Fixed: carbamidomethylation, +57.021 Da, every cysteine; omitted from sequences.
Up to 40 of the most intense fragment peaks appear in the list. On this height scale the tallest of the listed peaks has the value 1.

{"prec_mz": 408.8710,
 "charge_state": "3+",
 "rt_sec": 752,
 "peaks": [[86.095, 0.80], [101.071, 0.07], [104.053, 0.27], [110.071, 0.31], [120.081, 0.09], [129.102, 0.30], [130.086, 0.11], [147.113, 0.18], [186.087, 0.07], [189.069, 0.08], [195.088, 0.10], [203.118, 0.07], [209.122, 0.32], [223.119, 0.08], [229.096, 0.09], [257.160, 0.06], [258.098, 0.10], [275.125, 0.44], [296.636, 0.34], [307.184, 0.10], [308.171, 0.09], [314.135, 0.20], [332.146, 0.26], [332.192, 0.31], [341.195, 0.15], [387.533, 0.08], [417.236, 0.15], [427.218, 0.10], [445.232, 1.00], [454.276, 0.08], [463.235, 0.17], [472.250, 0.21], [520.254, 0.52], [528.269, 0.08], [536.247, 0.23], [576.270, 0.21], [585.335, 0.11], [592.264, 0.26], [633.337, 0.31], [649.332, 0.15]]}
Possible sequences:
- HHGIM[Oxidation]IGMGQK 95%
PTMs: oxidation on M5
Error: +0.7 ppm
Intensity explained: 77%
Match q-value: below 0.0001
From protein: Actin (SMACR_04416, A0A8S8ZT67)
Observed mass: 1223.591 Da
Fragment annotation: 86.095 -> Imm-L/I, 101.071 -> Imm-Q, 104.053 -> Imm-M, 110.071 -> Imm-H, 129.102 -> y1-H2O, 130.086 -> y1-NH3, 147.113 -> y1, 186.087 -> int. GQ, 189.069 -> int. GM, 195.088 -> int. HG, 223.119 -> b4++, 257.160 -> y2-H2O, 275.125 -> b2, 296.636 -> b5++, 308.171 -> int. HGI, 314.135 -> b3-H2O, 332.146 -> b3, 332.192 -> y3, 417.236 -> a4, 427.218 -> b4-H2O, 445.232 -> b4, 463.235 -> y4, 520.254 -> y5, 528.269 -> b5-CH4SO, 592.264 -> b5, 633.337 -> y6

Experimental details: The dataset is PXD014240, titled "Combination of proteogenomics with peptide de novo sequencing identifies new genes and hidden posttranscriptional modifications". In terms of species, the sample is from Sordaria macrospora. Conditions of this sample: strain: R19027 (wild type); genotype: wild type; genome: PRJNA391581; material: mycelium; time: 7 days; medium: BMM liquid medium; method: trypsin digestion, pH 8. Digestion protease: trypsin.